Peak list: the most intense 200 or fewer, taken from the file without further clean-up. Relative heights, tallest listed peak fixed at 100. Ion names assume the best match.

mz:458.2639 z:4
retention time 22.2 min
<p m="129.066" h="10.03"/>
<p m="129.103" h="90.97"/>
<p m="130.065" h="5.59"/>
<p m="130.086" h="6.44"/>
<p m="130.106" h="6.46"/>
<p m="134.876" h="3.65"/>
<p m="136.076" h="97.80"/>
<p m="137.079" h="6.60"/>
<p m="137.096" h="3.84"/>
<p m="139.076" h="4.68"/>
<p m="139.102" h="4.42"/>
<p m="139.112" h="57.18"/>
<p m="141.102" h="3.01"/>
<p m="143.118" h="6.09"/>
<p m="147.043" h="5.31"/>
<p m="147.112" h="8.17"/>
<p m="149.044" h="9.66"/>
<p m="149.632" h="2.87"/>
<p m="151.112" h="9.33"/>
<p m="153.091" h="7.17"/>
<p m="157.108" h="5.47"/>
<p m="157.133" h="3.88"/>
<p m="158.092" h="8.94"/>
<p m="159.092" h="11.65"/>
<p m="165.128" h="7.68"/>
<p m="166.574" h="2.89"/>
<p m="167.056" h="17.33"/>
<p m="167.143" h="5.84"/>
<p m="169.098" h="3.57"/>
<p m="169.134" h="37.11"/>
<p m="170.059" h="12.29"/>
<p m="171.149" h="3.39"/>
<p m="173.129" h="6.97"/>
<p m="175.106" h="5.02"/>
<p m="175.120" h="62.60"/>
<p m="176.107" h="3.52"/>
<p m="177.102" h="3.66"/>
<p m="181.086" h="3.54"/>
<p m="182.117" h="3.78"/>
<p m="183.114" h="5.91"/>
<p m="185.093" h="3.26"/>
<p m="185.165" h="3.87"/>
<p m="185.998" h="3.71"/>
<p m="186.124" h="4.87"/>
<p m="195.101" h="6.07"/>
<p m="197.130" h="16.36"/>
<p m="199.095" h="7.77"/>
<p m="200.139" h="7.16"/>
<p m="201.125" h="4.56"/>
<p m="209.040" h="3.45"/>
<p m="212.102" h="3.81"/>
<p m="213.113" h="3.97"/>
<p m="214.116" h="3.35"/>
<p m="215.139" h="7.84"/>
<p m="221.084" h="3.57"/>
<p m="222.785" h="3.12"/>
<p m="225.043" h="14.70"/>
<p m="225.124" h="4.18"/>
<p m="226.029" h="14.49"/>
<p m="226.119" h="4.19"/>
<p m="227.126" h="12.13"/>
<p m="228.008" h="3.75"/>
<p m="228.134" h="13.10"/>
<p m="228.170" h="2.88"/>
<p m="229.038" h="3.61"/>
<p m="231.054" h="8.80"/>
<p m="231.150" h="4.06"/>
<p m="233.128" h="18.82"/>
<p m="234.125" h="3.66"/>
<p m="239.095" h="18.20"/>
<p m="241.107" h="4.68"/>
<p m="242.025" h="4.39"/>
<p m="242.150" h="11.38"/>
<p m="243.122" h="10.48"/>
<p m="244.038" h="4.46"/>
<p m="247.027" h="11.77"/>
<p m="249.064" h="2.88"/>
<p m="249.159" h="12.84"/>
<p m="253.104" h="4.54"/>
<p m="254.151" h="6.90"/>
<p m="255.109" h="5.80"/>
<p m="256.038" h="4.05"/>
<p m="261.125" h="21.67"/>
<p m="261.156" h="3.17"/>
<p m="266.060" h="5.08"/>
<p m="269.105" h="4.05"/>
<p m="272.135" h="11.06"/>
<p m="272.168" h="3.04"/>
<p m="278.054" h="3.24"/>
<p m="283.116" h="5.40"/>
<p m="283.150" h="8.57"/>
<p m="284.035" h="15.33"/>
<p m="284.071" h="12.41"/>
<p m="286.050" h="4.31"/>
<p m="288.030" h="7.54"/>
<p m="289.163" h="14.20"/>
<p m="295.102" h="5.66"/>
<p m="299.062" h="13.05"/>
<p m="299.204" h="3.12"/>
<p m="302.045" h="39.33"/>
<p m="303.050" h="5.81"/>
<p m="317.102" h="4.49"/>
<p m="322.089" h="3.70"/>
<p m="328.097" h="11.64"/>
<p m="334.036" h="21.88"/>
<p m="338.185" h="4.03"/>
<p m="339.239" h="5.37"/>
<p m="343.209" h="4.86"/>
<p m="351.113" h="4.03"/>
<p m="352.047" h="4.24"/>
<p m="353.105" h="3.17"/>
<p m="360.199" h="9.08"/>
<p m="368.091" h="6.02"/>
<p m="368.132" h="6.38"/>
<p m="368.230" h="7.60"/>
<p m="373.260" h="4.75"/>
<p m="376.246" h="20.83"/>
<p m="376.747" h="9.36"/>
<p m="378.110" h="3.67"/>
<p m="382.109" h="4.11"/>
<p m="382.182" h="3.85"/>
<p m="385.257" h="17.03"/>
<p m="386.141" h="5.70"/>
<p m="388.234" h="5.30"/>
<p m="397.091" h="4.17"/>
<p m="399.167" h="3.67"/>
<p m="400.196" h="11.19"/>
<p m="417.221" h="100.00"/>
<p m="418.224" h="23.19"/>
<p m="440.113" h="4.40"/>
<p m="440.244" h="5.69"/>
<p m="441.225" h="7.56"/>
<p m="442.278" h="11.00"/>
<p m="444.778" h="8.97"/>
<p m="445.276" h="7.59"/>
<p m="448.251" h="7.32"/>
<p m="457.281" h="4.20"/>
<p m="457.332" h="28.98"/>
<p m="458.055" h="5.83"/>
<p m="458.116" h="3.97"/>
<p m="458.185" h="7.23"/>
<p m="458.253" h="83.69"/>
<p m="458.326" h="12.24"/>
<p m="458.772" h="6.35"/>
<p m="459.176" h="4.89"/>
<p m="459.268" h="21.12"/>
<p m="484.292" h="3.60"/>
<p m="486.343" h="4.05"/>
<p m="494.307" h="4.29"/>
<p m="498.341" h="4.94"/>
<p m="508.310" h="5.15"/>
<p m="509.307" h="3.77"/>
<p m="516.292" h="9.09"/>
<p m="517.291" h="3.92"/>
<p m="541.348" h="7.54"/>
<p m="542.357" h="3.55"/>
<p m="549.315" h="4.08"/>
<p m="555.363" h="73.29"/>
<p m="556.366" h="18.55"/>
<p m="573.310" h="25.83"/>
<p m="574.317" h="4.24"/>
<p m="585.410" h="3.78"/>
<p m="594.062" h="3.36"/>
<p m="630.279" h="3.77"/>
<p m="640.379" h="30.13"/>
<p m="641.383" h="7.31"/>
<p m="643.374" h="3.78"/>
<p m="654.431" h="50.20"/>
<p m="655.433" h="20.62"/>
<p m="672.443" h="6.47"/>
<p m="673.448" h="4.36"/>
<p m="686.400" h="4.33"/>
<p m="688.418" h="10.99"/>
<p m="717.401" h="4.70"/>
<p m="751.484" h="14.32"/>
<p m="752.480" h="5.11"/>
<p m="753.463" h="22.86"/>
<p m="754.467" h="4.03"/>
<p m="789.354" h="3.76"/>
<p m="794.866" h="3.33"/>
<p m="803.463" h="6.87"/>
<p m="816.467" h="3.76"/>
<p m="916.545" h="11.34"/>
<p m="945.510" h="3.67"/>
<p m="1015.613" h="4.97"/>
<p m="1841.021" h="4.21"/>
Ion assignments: [(175.120, "y1"), (289.163, "y2"), (360.199, "y3"), (417.221, "y4"), (516.292, "y5"), (573.310, "y6"), (686.400, "y7"), (200.139, "b2"), (640.379, "b6"), (803.463, "b7"), (916.545, "b8"), (1015.613, "b9"), (508.310, "b9(2+)"), (157.108, "y1-H2O"), (158.092, "y1-NH3"), (272.135, "y2-NH3"), (400.196, "y4-NH3"), (183.114, "b2-NH3"), (254.151, "b3-NH3"), (228.134, "int(VGA)"), (136.076, "immonium Y"), (137.079, "immonium Y isotope"), (418.224, "y4 isotope"), (517.291, "y5 isotope"), (574.317, "y6 isotope"), (641.383, "b6 isotope")]
Best candidate: AKAVRNYLVELGVGANR (99%)
Mods: none
Molecular formula: C80H136N26O23
Calculated mass: 1829.0272 Da
Explained intensity: 25%
Cleavages seen: 12 of 16
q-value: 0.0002
Source protein: Peptidoglycan-associated protein (pal, A0A0K2GHI3)
Position in protein: 195-211
Taxon: Nitrospira moscoviensis
Neutral mass: 1829.026 Da

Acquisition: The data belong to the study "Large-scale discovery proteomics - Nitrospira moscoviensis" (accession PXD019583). The sample was sourced from Nitrospira moscoviensis. The sample: strain: M-1; genome: NZ_CP011801.1; material: cells; medium: NOB mineral salts medium with nitrite; setting: membrane bioreactor, steady state; extract: membrane protein fraction (DDM solubilised). For digestion, trypsin was used. For these measurements the instrument was Q Exactive.